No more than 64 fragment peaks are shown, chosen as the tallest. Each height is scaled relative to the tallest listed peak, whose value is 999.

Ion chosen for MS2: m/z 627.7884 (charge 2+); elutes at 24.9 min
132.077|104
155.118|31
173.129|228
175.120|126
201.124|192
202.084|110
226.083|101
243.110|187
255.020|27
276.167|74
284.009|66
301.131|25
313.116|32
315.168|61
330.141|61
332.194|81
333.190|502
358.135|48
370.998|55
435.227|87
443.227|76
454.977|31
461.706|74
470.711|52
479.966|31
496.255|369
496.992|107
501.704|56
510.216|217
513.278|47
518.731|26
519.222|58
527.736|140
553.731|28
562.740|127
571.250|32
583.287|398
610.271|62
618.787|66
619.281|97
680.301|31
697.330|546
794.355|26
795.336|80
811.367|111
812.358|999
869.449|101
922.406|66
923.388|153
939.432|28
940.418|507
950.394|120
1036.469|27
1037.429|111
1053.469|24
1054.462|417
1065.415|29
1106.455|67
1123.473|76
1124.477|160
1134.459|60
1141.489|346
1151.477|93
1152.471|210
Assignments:
  175.120 y1
  276.167 y2
  333.190 y3
  496.255 y4
  583.287 y5
  697.330 y6
  812.358 y7
  940.418 y8
  470.711 y8++
  1054.462 y9
  527.736 y9++
  1141.489 y10
  571.250 y10++
  201.124 b2
  315.168 b3
  443.227 b4
  680.301 y6-NH3
  795.336 y7-NH3
  923.388 y8-NH3
  461.706 y8-H2O++
  1037.429 y9-NH3
  518.731 y9-H2O++
  519.222 y9-NH3++
  1123.473 y10-H2O
  562.740 y10-NH3++
  173.129 a2
  618.787 prec-H2O++
  619.281 prec-NH3++
  202.084 SN internal
  243.110 NQ internal
  330.141 SNQ internal
  358.135 NQN[+0.9840] internal
Best match: LSNQN[+0.9840]NSYGTR
Probability: 99%
Modified residues: deamidation on N5; Formula: C50H79N17O21; Monoisotopic mass: 1253.5636 Da; Error: -1.1 ppm; Bonds covered: 10 of 10; Protein: NADPH oxidase 4 (NOX4, Q9NPH5); Taxon: Homo sapiens; Observed mass: 1253.562 Da

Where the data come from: Sample source (organism): Homo sapiens. Digestion: trypsin. Tandem mass spectra were obtained by HCD.